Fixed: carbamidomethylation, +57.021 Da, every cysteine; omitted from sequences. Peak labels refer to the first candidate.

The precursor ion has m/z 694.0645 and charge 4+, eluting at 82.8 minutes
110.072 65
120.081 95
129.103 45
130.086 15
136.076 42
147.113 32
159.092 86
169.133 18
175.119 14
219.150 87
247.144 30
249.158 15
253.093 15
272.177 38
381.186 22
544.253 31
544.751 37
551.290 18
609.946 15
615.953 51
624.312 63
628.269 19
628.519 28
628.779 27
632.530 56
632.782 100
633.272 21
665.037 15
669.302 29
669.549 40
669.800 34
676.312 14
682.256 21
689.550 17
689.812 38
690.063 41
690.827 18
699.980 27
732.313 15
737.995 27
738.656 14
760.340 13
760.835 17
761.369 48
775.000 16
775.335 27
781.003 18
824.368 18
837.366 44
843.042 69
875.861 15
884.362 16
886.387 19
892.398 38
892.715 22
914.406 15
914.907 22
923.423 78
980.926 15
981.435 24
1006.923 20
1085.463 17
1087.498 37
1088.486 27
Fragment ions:
y1 175.119
y5 624.312
y6 761.369
y6²⁺ 381.186
y13²⁺ 760.340
y14²⁺ 824.368
y16²⁺ 923.423
y16³⁺ 615.953
y17²⁺ 980.926
y18³⁺ 699.980
y19³⁺ 737.995
y20³⁺ 781.003
y21³⁺ 843.042
y21⁴⁺ 632.530
b2 247.144
b5 676.312
b15²⁺ 892.398
b16³⁺ 633.272
b17²⁺ 1006.923
y16-H2O²⁺ 914.406
y16-NH3²⁺ 914.907
b4-H2O 544.253
a2 219.150
prec-H2O⁴⁺ 689.550
prec-NH3⁴⁺ 689.812
int HD 253.093
imm H 110.072
imm F 120.081
imm Y 136.076
imm W 159.092
y21⁴⁺ iso1 632.782
prec-NH3⁴⁺ iso1 690.063
y13²⁺ iso1 760.835
y17²⁺ iso1 981.435
Ranking:
  VFWENHDPTQGMRQGNDHGTQYR: very high
Mods: none | Molecular formula: C118H169N39O38S | Calculated mass: 2772.2211 Da | Intensity explained: 65% | Bonds covered: 13 of 22 | Organism: Homo sapiens | Observed mass: 2772.229 Da | Order not shown by the fragments: V1-F2, P8-T9, G11-G15, G19-Y22

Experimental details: Taxonomy: Homo sapiens. Proteolysis was carried out with trypsin. For these spectra the fragmentation method was HCD.